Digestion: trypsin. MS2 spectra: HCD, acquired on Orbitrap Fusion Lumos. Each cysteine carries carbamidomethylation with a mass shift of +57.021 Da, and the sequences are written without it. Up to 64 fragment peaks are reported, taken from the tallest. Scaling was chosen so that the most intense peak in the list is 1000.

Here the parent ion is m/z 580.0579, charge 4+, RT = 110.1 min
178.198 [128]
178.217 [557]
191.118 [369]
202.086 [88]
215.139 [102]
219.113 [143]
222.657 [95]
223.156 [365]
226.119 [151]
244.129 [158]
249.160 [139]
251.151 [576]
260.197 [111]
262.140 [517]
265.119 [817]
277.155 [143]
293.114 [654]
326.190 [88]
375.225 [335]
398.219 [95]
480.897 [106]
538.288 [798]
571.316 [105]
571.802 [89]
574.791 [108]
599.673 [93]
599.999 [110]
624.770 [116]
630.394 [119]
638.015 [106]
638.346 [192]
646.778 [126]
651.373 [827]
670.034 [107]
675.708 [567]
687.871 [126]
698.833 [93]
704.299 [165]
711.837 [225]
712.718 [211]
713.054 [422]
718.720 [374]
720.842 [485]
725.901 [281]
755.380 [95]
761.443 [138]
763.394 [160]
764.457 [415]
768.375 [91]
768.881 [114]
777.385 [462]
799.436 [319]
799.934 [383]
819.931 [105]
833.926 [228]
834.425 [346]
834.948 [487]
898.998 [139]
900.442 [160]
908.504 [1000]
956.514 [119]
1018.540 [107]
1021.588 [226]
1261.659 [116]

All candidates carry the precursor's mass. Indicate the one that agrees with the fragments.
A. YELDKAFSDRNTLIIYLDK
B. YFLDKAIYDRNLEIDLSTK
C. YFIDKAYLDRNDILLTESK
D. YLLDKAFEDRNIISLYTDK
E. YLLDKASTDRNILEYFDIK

A; YELDKAFSDRNTLIIYLDK.

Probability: 99%
Fragment annotation: 191.118 internal AF-CO, 215.139 internal TL, 219.113 internal AF, 244.129 y(2)-H2O, 249.160 internal IY-CO, 262.140 y(2), 265.119 a(2), 277.155 internal IY, 293.114 b(2), 326.190 y(5)++, 375.225 y(3), 480.897 b(12)+++, 538.288 y(4), 599.673 y(15)+++, 638.015 y(16)+++, 638.346 y(16)+++ 13C, 651.373 y(5), 675.708 y(17)+++, 711.837 b(12)-H2O++, 718.720 y(18)+++, 720.842 b(12)++, 725.901 y(12)++, 764.457 y(6), 768.375 b(13)-H2O++, 768.881 b(13)-NH3++, 777.385 b(13)++, 799.436 y(13)++, 799.934 y(13)++ 13C, 833.926 b(14)++, 834.425 b(14)++ 13C, 834.948 y(14)++, 898.998 y(15)++, 956.514 y(16)++